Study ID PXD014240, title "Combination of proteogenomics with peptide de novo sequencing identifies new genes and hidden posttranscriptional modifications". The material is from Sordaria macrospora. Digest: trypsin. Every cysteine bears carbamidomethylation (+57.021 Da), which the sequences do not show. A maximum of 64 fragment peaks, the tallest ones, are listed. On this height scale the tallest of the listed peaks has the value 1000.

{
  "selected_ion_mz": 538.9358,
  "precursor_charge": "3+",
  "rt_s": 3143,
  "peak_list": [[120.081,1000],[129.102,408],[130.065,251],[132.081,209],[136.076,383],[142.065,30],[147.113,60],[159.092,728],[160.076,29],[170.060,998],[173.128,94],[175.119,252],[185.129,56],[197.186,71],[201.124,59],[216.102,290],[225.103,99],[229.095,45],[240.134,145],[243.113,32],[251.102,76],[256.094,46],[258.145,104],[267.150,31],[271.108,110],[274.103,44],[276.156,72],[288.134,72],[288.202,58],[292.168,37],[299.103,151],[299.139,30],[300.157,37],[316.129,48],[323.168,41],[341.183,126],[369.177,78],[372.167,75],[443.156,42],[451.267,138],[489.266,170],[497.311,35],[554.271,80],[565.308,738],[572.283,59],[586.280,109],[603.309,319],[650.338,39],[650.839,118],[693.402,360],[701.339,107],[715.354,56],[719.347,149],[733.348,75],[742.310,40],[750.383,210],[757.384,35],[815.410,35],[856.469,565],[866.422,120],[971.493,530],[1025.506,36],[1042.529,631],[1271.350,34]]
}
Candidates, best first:
#1 WEGSIADYKNYLR (99%)
Elemental formula: C74H107N19O22
Monoisotopic mass: 1613.7838 Da
Mass error: +1.1 ppm
Share of listed intensity explained: 46%
Peak annotations: y1 175.119, y2 288.202, y3 451.267, y4 565.308, y5 693.402, y6 856.469, y7 971.493, y8 1042.529, y11++ 650.338, b2 316.129, y8-NH3 1025.506, a2 288.134, int. SI-CO 173.128, int. IA 185.129, int. SI 201.124, int. GSI-H2O 240.134, int. EGS-H2O 256.094, int. GSI 258.145, int. EGS 274.103, int. YK 292.168, int. IAD 300.157, immonium Y 136.076, immonium W 159.092
Probably co-isolated: YAHVTFFFNGGVEK, charge 3, m/z 539.27; its peaks: y1 147.113, y2 276.156, b3 372.167, y5 489.266, b5 572.283, y6 603.309, b6 719.347, b7 866.422